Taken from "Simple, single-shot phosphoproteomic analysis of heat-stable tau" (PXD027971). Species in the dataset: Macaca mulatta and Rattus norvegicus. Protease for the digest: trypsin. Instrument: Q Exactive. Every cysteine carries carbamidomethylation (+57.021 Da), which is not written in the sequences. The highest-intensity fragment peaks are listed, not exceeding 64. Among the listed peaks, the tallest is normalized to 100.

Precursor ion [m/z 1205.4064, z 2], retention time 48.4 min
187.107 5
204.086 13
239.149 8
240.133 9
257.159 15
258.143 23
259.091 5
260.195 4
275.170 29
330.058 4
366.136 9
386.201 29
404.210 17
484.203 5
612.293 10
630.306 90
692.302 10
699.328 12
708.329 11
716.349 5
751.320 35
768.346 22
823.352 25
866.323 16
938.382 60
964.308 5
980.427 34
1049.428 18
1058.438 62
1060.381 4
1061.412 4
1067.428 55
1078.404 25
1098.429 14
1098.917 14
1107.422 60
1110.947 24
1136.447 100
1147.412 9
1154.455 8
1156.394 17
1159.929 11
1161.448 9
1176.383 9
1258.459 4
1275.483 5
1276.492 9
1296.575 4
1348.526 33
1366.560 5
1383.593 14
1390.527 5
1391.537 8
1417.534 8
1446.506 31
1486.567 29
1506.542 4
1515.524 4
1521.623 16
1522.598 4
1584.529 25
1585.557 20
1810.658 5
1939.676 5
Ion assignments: 275.170 is y2, 404.210 is y3, 630.306 is y5, 964.308 is y7, 1176.383 is y9, 187.107 is b2, 708.329 is b6, 823.352 is b7, 938.382 is b8, 1067.428 is b9, 1446.506 is b12, 257.159 is y2-18, 258.143 is y2-17, 386.201 is y3-18, 612.293 is y5-18, 699.328 is y6-98, 866.323 is y7-98, 1078.404 is y9-98, 1136.447 is b10-98, 1348.526 is b12-98, 1515.524 is b13-98, 259.091 is int EE, 484.203 is int PEEQ
Leading candidate: SVYSDRDDES(ph)PDS(ph)S(ph)PEEQK (0.99)
Formula: C87H135N24O50P3
Calculated mass: 2408.7972 Da
Mass error: +0.4 ppm
Cleavages seen: 10 of 18
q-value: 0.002
Residues the ladder does not order: S1-V2, Y3-R6, P11-D12, P15-E16, Q18-K19